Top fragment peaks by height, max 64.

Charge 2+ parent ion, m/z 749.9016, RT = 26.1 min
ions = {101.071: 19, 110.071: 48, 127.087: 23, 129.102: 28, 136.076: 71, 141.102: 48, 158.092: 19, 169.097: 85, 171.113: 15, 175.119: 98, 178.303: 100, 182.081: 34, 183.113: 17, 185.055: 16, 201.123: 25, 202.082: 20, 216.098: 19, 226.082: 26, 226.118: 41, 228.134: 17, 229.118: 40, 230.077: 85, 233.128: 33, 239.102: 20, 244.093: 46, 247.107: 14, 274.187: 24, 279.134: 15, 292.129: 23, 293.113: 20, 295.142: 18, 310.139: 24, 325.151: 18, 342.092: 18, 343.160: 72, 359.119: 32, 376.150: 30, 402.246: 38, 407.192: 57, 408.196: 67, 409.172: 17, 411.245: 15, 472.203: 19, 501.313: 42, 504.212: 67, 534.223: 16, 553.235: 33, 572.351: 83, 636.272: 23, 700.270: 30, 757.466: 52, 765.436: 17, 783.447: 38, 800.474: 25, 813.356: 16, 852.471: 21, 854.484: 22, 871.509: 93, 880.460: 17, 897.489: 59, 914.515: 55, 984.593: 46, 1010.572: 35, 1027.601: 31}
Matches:
* LDNELNGK(carb)AVQVR, 0.90
Modifications: carbamylation on K8 | Molecular formula: C62H107N21O22 | Precursor error: -0.9 ppm | Explained intensity: 33% | Observed mass: 1497.789 Da
Ions assigned:
- 175.119: y(1)
- 274.187: y(2)
- 402.246: y(3)
- 501.313: y(4)
- 572.351: y(5)
- 800.474: y(7)
- 914.515: y(8)
- 1027.601: y(9)
- 229.118: b(2)
- 343.160: b(3)
- 472.203: b(4)
- 158.092: y(1)-NH3
- 783.447: y(7)-NH3
- 897.489: y(8)-NH3
- 1010.572: y(9)-NH3
- 325.151: b(3)-H2O
- 201.123: a(2)
- 359.119: int DNE
- 101.071: immonium Q

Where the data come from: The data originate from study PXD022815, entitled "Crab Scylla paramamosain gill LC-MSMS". The sample analysed here came from Scylla paramamosain. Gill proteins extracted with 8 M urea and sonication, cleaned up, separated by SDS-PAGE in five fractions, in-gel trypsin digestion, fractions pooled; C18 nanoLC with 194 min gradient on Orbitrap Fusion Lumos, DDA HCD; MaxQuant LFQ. The protease used was trypsin. Instrument used: Orbitrap Fusion Lumos. Fragmentation used: HCD.